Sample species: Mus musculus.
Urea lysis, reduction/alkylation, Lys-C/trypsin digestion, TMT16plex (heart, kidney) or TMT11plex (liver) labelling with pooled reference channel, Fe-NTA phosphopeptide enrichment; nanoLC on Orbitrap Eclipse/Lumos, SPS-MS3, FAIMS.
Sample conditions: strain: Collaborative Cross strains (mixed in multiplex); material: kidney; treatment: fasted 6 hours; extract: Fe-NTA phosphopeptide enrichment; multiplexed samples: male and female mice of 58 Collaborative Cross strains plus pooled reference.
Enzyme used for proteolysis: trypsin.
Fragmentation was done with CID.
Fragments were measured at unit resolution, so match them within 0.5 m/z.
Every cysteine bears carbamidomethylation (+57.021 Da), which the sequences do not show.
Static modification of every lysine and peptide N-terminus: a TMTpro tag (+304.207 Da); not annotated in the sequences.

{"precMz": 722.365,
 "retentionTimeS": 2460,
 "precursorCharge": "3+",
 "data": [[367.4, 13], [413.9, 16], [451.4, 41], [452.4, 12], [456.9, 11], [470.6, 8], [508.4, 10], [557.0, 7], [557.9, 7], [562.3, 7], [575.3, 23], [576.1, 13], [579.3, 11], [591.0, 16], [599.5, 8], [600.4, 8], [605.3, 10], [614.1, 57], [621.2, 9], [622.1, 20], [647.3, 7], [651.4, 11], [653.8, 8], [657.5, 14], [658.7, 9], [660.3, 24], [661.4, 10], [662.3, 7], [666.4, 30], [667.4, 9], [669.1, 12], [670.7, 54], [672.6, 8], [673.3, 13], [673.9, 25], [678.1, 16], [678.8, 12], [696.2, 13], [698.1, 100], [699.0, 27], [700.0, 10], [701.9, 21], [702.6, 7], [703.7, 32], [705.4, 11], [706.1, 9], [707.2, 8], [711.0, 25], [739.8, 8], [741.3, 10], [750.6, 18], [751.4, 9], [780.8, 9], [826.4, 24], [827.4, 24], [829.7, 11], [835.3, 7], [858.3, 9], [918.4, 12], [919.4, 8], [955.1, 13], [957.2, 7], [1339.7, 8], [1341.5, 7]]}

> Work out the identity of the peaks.
413.9 (y4^2); 451.4 (y1); 452.4 (y1 13C); 508.4 (b7-H3PO4^2); 562.3 (y2-NH3); 575.3 (y7^2); 579.3 (y2); 614.1 (b8^2); 666.4 (y3); 667.4 (y3 13C); 670.7 (b9^2); 750.6 (b10^2); 780.8 (y10^2); 826.4 (y4); 835.3 (b5); 858.3 (b12^2); 918.4 (b6-H3PO4); 919.4 (b6-H3PO4 13C); 1339.7 (b9)

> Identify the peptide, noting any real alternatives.
DADTQT(ph)PLLCSQK - very likely, 95%